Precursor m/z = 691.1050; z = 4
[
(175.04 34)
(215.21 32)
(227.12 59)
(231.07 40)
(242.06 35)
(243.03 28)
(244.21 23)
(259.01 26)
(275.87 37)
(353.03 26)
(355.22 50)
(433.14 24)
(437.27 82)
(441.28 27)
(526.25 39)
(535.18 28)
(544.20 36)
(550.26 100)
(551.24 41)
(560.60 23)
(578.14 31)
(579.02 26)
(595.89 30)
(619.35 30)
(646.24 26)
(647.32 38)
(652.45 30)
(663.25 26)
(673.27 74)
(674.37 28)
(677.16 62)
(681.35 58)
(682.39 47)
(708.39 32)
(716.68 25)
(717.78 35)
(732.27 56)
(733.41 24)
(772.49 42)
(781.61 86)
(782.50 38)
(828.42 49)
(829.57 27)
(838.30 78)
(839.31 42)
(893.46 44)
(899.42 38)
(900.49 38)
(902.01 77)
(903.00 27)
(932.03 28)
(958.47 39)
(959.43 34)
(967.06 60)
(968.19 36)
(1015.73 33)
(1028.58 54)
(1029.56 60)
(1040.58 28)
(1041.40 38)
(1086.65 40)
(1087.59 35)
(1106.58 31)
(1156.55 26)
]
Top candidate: IKIEFTPEQIEEFKEAFMLFDR as its M+1 isotope
Confidence in the match: fairly confident, 90%
Calculated monoisotopic mass: 2759.3880 Da; Share of listed intensity explained: 42%; From protein: Myosin light chain 3 (MYL3, P08590); Residues: 42-63; Protein's organism: Homo sapiens; Measured neutral mass: 2760.391 Da (M+1 peak); Residues whose order the peaks leave open: I1-K2, E4-T6, P7-E8, F20-D21
Explained peaks:
y4: 550.26
y12++: 781.61
y3: 437.27
y13++: 838.30
y14++: 902.01
y16+++: 677.16
y5: 681.35
y8: 1028.58
b3: 355.22
y6: 828.42
y4 isotope: 551.24
b9: 1086.65
b8: 958.47
y7: 899.42
b2: 242.06
b9 isotope: 1087.59
y1: 175.04
y10++: 652.45
b17++: 1040.58
y9: 1156.55
y5-H2O: 663.25
y11++: 716.68

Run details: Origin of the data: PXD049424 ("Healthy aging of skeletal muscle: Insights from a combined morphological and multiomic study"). The sample was obtained from Homo sapiens. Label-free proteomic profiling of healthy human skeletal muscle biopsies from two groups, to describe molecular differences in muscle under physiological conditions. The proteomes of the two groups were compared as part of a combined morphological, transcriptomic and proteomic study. Sample details: material: skeletal muscle biopsy; clinical group: healthy (no neuromuscular disorder); extract: whole tissue protein lysate, tryptic digest. The peptides result from digestion with trypsin. Which instrument and fragmentation? Orbitrap Fusion Lumos and HCD. Low-resolution MS/MS; allow 0.5 m/z on fragment masses.